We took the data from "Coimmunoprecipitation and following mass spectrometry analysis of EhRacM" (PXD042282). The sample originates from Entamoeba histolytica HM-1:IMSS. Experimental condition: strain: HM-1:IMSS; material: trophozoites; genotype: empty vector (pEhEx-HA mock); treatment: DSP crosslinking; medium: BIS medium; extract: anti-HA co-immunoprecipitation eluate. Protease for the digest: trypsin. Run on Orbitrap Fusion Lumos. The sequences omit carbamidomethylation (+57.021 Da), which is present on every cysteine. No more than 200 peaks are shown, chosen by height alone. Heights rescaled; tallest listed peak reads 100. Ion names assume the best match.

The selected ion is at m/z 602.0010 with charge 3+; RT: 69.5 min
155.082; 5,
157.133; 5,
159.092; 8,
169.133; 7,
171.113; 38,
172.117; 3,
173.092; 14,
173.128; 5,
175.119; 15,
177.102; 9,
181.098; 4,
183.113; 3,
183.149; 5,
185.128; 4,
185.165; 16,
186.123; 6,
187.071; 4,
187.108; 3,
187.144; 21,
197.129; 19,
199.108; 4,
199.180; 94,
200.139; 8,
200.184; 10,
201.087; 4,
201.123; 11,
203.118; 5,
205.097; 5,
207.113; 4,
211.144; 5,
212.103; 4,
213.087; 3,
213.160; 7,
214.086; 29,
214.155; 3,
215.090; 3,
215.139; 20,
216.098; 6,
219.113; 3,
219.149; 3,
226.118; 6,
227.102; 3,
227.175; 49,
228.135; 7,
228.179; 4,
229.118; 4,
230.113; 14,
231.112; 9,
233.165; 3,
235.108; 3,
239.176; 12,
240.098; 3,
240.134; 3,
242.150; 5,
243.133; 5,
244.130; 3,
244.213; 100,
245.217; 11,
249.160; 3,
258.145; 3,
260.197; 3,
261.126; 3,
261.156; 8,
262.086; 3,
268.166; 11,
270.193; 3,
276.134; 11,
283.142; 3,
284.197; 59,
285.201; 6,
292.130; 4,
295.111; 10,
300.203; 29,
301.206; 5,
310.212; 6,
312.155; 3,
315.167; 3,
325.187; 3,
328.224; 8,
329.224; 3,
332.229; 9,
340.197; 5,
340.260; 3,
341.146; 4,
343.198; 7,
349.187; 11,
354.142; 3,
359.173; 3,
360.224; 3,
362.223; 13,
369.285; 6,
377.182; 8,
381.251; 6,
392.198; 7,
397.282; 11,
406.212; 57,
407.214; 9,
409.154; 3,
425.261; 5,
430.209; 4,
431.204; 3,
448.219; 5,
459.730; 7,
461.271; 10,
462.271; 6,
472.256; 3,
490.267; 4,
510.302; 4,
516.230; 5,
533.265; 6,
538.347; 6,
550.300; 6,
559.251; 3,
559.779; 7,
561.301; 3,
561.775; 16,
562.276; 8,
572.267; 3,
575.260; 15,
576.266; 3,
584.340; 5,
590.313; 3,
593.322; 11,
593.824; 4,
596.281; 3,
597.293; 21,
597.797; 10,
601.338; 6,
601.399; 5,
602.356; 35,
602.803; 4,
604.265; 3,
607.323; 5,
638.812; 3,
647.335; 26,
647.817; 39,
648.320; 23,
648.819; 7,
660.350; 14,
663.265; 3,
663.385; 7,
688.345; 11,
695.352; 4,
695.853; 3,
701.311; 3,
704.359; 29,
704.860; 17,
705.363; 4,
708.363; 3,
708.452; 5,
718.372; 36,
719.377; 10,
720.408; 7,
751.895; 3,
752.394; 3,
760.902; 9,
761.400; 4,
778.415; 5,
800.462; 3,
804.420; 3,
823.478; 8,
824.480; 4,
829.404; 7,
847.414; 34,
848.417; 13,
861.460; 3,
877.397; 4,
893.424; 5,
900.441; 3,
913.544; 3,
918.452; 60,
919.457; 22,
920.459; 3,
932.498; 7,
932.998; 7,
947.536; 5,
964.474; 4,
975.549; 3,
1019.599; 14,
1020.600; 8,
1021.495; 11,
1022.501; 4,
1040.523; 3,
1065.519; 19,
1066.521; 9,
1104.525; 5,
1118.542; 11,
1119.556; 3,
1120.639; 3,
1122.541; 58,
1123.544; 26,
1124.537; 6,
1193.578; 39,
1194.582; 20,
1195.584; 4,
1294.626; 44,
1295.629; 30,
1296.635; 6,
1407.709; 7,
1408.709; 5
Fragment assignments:
- y3 +GKK, 332.229
- y4 +E, 461.271
- y5 +E, 590.313
- y6 +G, 647.335
- y7 +A, 718.372
- y8 +E, 847.414
- y9 +A, 918.452
- y9++, 459.730
- y10 +F, 1065.519
- y10++, 533.265
- y11 +G, 1122.541
- y11++, 561.775
- y12 +A, 1193.578
- y12++, 597.293
- y13 +T, 1294.626
- y13++, 647.817
- y14 +I, 1407.709
- y14++, 704.359
- y15++ +I, 760.902
- b2 +GL, 171.113
- b3 +I, 284.197
- b4 +I, 397.282
- y6-H2O++, 315.167
- y8-H2O, 829.404
- y9-H2O, 900.441
- y11-H2O, 1104.525
- y13-H2O++, 638.812
- y14-H2O++, 695.352
- y15-H2O++, 751.895
- a4, 369.285
- internal-TAG-H2O, 212.103
- internal-TAG, 230.113
- internal-AGF, 276.134
- internal-IIT-H2O, 310.212
- internal-IIT, 328.224
- internal-LII, 340.260
- internal-ITAG, 343.198
- internal-TAGF, 377.182
- b2 M+1, 172.117
- b3 M+1, 285.201
- internal-IIT M+1, 329.224
- y4 M+1, 462.271
- y11++ M+1, 562.276
- y12++ M+1, 597.797
- y13++ M+1, 648.320
- y13++ M+2, 648.819
- y14-H2O++ M+1, 695.853
- y14++ M+1, 704.860
- y14++ M+2, 705.363
- y7 M+1, 719.377
- y15-H2O++ M+1, 752.394
- y15++ M+1, 761.400
- y8 M+1, 848.417
- y9 M+1, 919.457
- y9 M+2, 920.459
- y10 M+1, 1066.521
- y11 M+1, 1123.544
- y11 M+2, 1124.537
- y12 M+1, 1194.582
- y12 M+2, 1195.584
- y13 M+1, 1295.629
- y13 M+2, 1296.635
- y14 M+1, 1408.709
Ranking:
1. GLIIITAGFAEAGEEGKK (0.99)
Error: +1.9 ppm; Intensity explained: 44%; Source protein: Acetyl-CoA synthetase, putative (EHI_178960, C4LUV9); Position in protein: 92-109; Measured neutral mass: 1802.981 Da; Residues the ladder does not order: G1-L2, G16-K18